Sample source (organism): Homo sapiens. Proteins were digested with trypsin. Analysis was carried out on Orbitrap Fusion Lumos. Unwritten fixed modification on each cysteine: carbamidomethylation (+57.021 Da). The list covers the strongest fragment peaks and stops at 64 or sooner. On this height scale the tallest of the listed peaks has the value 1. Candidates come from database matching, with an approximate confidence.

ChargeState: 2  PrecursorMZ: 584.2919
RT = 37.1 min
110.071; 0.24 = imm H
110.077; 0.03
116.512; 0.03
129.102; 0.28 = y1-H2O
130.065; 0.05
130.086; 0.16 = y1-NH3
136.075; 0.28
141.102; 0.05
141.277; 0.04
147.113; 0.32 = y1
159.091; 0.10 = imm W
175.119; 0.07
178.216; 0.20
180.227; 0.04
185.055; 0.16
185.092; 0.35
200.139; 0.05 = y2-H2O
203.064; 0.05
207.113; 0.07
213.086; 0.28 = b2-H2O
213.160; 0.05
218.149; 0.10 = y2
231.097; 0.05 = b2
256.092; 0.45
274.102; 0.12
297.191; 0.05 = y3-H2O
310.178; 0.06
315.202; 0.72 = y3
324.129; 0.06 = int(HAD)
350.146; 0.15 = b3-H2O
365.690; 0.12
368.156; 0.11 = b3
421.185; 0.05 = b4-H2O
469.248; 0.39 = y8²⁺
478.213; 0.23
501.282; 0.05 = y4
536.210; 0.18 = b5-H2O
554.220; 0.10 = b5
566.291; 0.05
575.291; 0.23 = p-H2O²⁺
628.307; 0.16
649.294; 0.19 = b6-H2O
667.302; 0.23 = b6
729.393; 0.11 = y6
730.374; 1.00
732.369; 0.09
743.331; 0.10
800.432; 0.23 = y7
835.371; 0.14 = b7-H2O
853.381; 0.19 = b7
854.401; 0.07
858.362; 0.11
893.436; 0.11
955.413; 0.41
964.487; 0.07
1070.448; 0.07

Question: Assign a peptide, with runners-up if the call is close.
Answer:
- ETHADLWPAK | 0.99

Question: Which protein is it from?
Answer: Coatomer subunit beta' (COPB2, P35606), residues 813 to 822.